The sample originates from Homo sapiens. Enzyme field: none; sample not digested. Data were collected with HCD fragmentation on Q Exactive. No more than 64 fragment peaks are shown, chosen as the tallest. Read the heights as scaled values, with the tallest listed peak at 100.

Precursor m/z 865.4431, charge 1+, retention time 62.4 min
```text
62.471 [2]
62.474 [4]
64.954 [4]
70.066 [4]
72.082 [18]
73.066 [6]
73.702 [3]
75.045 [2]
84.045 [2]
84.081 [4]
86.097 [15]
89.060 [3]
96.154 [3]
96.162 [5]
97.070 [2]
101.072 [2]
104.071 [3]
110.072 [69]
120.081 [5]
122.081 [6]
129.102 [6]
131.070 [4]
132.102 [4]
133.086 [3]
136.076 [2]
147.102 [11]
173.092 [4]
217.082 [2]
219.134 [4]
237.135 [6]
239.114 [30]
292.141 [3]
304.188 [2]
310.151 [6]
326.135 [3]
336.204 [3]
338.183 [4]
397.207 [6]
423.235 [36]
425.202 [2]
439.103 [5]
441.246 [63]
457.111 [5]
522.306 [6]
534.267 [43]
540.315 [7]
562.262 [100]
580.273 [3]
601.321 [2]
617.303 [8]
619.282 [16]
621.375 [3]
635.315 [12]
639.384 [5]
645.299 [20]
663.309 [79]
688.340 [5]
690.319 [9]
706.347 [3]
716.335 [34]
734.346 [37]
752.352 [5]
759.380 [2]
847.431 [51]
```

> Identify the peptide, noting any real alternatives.
  (pyro)-QDVVHTAL (confident)

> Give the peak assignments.
imm(V) = 72.082 | a_1 = 84.045 | imm(L/I) = 86.097 | imm(Q) = 101.072 | imm(H) = 110.072 | y_1 = 132.102 | int. TA = 173.092 | int. VH = 237.135 | int. HT = 239.114 | int. HTA-H2O = 292.141 | y_3 = 304.188 | int. HTA = 310.151 | b_3 = 326.135 | int. VVH = 336.204 | int. VHT = 338.183 | a_4 = 397.207 | y_4-H2O = 423.235 | b_4 = 425.202 | y_4 = 441.246 | y_5-H2O = 522.306 | a_5 = 534.267 | y_5 = 540.315 | b_5 = 562.262 | y_6-H2O = 621.375 | a_6 = 635.315 | y_6 = 639.384 | b_6-H2O = 645.299 | b_6 = 663.309 | a_7 = 706.347 | b_7-H2O = 716.335 | b_7 = 734.346 | p-H2O = 847.431

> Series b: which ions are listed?
b3, b4, b5, b6 and b7.